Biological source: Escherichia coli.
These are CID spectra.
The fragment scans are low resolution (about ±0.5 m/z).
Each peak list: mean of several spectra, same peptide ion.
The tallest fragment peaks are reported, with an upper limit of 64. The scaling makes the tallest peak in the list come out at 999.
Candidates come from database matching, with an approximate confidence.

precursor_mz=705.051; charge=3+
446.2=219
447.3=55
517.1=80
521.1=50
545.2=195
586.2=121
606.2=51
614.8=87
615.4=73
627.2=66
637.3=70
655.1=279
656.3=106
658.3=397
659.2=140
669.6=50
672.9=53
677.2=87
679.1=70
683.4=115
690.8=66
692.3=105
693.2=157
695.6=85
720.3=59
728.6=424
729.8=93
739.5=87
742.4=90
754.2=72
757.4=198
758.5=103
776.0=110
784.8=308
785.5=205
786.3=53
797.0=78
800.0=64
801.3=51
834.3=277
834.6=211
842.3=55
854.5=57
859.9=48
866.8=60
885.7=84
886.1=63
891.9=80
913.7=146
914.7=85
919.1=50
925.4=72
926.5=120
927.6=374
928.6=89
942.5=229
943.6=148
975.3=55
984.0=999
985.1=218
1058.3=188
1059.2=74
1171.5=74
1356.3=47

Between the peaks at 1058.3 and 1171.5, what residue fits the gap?
The spacing of 113.2 matches leucine or isoleucine (L/I), whose residue mass is 113.1.

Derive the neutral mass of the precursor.
Evaluating 3 × (m/z − 1.00728) gives 2112.131 Da.

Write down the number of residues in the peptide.
It contains 21 residues.

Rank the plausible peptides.
PITETLSGSGDLGQVLVDAIK (prob. 99%)

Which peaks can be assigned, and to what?
446.2 = y4; 447.3 = y4 M+1; 545.2 = y5; 586.2 = b12++ or y11++; 614.8 = b13++ or y12++; 637.3 = b6-H2O; 658.3 = y6; 659.2 = y6 M+1; 728.6 = b15++; 742.4 = b7; 757.4 = y7; 758.5 = y7 M+1; 776.0 = b16-H2O++; 784.8 = b16++; 834.3 = b17++; 891.9 = b18++; 927.6 = b19++; 942.5 = y9; 943.6 = y9 M+1; 984.0 = b20++; 1058.3 = b11; 1059.2 = b11 M+1; 1171.5 = b12